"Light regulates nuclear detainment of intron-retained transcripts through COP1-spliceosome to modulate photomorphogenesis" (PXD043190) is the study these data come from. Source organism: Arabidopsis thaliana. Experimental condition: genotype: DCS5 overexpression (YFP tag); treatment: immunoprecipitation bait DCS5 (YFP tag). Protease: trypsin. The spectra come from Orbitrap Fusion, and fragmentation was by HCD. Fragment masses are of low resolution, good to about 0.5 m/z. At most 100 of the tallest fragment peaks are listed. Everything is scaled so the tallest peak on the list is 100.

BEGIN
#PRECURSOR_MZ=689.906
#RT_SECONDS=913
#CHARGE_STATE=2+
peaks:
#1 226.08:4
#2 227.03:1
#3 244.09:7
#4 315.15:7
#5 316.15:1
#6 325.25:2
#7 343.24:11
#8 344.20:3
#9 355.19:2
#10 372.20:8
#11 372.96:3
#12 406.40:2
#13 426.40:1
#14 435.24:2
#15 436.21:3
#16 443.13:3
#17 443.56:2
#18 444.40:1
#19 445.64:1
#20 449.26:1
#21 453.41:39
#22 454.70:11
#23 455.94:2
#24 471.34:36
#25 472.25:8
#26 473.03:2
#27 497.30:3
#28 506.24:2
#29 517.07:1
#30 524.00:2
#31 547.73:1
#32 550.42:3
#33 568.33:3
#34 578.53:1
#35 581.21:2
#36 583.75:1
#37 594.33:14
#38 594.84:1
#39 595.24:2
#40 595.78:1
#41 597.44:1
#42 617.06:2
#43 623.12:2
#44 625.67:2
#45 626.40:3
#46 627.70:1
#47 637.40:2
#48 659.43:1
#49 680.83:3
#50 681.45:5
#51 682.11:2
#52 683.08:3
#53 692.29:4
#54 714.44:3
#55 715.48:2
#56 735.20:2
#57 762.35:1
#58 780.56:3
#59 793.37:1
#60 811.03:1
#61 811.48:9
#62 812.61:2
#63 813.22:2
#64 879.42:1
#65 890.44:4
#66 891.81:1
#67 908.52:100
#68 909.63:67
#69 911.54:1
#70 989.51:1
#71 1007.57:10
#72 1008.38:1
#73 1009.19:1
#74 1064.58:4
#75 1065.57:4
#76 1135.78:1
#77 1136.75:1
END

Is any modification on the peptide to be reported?
No, there is none to report.

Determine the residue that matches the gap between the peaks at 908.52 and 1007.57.
Taking the difference yields 99.05, in agreement with valine (V), residue mass 99.07.

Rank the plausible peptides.
1) KDKVPPPSSKPAK (confidence 0.99)

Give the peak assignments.
- y3, 315.15
- y7, 714.44
- y8, 811.48
- y8(2+), 406.40
- y9, 908.52
- y9(2+), 454.70
- y10, 1007.57
- b2, 244.09
- b3, 372.20
- b4, 471.34
- b5, 568.33
- b10, 1064.58
- y9-H2O, 890.44
- b2-H2O, 226.08
- b4-H2O, 453.41
- b5-H2O, 550.42
- a6, 637.40
- b4 iso1, 472.25
- y8 iso1, 812.61
- y9 iso1, 909.63
- y10 iso1, 1008.38